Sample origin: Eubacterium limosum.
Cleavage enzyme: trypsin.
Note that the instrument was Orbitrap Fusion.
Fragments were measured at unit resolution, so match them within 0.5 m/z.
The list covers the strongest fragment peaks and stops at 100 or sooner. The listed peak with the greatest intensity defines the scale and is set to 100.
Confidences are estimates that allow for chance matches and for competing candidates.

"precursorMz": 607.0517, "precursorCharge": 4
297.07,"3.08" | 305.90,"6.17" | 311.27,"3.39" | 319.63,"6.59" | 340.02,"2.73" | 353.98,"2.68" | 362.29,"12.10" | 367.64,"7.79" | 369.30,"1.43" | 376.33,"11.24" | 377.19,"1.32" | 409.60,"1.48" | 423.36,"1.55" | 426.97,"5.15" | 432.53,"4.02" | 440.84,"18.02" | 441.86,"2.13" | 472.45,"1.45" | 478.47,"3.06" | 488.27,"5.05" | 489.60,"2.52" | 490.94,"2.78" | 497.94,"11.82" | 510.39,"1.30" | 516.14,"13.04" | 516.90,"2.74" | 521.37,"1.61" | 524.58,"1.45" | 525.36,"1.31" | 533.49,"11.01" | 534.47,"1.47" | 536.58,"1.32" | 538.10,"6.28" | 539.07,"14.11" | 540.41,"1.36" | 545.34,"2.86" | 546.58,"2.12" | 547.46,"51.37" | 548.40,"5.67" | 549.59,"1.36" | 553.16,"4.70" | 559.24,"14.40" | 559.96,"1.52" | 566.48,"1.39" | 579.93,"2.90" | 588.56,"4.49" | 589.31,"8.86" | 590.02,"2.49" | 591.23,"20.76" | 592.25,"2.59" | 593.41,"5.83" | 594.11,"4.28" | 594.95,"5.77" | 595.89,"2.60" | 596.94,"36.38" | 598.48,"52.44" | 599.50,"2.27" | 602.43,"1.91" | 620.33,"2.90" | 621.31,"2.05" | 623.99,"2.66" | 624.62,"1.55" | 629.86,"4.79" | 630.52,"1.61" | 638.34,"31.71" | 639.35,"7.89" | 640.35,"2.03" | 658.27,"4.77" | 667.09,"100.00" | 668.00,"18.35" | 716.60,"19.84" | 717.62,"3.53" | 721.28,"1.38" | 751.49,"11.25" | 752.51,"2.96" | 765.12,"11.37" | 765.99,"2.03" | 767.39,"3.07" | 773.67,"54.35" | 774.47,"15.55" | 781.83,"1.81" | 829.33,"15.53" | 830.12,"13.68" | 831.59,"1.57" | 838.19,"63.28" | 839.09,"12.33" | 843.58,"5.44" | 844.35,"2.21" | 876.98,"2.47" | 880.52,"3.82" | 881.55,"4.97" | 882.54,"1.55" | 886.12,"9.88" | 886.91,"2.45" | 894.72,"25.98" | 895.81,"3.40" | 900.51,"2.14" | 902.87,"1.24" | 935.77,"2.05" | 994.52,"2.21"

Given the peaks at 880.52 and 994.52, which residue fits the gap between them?
The separation is 114.00, consistent with asparagine (N) at residue mass 114.04.

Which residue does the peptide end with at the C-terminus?
Arginine, written R.

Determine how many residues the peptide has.
21 residues.

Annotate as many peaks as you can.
{"376.33": "b7++", "440.84": "b8++", "497.94": "b9++", "516.14": "y13+++", "533.49": "y4", "534.47": "y4 isotope", "547.46": "b10++", "559.24": "y14+++", "596.94": "y15+++", "638.34": "b6", "639.35": "b6 isotope", "667.09": "y11++", "716.60": "y12++", "751.49": "b7", "752.51": "b7 isotope", "773.67": "y13++", "838.19": "y14++", "880.52": "b8", "894.72": "y15++", "994.52": "b9"}

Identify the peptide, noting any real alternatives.
1. NDHTAVIENVEEVELEAETKR (confidence 99%)

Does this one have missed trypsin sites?
1, after K20.

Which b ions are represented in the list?
b6, b7, b8, b9 and b10.

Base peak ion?
m/z 667.09 is y11++: the last 11 residues (EEVELEAETKR), charge 2+.

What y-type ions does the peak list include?
y4, y11, y12, y13, y14 and y15.